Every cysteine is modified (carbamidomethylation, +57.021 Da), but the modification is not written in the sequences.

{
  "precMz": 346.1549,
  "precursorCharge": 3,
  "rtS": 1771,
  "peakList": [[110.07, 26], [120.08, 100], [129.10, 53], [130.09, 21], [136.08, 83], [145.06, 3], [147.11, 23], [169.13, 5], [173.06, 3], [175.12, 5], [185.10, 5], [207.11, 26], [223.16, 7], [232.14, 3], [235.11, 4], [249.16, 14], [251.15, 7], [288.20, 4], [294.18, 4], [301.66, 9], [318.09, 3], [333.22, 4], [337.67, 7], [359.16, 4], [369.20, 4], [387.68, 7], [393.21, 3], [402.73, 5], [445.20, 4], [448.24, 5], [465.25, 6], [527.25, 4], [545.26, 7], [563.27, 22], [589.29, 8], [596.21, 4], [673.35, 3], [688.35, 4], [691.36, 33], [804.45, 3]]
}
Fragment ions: y1 at 147.11 | y2 at 294.18 | y4 at 465.25 | y5++ at 301.66 | y7++ at 387.68 | y8++ at 445.20 | y1-H2O at 129.10 | y1-NH3 at 130.09 | a2 at 235.11 | imm H at 110.07 | imm F at 120.08
Leading candidate: FDGDHGNFK
Confidence: 99%
Alternatives: nothing close
Share of listed intensity explained: 47% | Cleavages seen: 6 of 8 | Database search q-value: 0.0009 | Measured neutral mass: 1035.443 Da
Further peaks fit a co-eluting peptide: AYIKDDSVK (3+, m/z 346.85): y3 at 333.22 | y4 at 448.24 | y5 at 563.27 | y6 at 691.36 | y7 at 804.45

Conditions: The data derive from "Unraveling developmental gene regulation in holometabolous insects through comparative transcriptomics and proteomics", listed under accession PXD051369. The sample was prepared from Bombyx mori. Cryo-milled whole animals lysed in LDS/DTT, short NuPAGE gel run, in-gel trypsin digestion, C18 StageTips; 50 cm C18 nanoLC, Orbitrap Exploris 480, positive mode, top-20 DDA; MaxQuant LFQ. Recorded for this sample: material: whole animal; time: pupa, day 3 post-pupation; stage: pupa. Digestion of the proteins employed trypsin. Acquired on Orbitrap Exploris 480 with HCD.